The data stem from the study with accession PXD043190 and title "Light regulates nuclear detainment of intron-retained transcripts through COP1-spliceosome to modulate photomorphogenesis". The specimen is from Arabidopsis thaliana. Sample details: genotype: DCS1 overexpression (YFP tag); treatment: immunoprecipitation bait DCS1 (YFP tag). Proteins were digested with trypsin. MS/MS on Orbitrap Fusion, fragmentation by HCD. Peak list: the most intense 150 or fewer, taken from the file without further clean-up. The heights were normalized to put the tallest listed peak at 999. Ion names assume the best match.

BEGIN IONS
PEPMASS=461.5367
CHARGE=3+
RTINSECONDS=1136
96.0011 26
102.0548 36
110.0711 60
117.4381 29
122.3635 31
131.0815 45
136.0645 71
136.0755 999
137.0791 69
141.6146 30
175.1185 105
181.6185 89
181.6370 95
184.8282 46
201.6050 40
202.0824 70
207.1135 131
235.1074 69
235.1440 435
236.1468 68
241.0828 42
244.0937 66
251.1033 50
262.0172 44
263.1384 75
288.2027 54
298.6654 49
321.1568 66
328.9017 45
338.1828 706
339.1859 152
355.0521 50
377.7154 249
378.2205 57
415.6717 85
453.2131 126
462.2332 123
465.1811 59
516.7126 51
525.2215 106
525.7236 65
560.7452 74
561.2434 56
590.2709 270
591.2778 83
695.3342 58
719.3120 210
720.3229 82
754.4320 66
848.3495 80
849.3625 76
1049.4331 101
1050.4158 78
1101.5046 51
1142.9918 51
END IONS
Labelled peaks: immonium Y at 136.0755 | y2 at 338.1828 | a2 at 235.1440 | y4 at 590.2709 | y5 at 719.3120 | y2+i at 339.1859 | internal YA-CO at 207.1135 | y3 at 453.2131 | y8^2 at 525.2215 | y1 at 175.1185 | y8 at 1049.4331 | y6-H2O^2 at 415.6717 | y4+i at 591.2778 | y6 at 848.3495 | b2 at 263.1384 | y9^2 at 560.7452 | internal SN at 202.0824 | immonium Y+i at 137.0791 | internal YA at 235.1074 | a2+i at 236.1468 | y2-NH3 at 321.1568 | internal NE at 244.0937 | y8^2+i at 525.7236 | immonium H at 110.0711 | y9^2+i at 561.2434 | y8-NH3^2 at 516.7126 | immonium E at 102.0548
Peptide call: VYASNEEHDYR
Est. probability: 0.99
Runners-up: -
Modified residues: none; Precursor mass error: -1.1 ppm; Precursor neutral mass: 1381.588 Da